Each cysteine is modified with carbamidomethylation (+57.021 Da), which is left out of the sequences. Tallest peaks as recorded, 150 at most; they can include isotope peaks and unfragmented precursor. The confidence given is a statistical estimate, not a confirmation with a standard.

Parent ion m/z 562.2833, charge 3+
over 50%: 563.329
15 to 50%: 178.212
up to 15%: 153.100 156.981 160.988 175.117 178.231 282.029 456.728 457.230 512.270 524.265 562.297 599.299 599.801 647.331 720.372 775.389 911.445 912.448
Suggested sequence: GSTK[+114.0429]WVHQACLQR [99%]
PTMs: a diglycine remnant of ubiquitin on K4
Calculated mass: 1683.8264 Da
Error: +1.0 ppm
Share of listed intensity explained: 24%
Residues the ladder does not order: G1-T3, W5-V6, A9-Q12
Fragment matches: 775.389 [y6], 599.299 [y9 2+], 720.372 [y10 2+], 912.448 [y7], 456.728 [y7 2+], 599.801 [y9 2+ iso1], 647.331 [y5], 457.230 [y7 2+ iso1], 175.117 [y1]

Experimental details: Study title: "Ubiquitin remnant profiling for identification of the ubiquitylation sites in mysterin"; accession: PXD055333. The sample comes from Homo sapiens. The sample: strain: HEK293T; material: cells; genotype: mysterin RZ finger mutant (H4509A) overexpression; extract: K-ε-GG ubiquitin remnant peptide enrichment. The digesting enzyme was trypsin. Instrument = Orbitrap Fusion Lumos; fragmentation = HCD.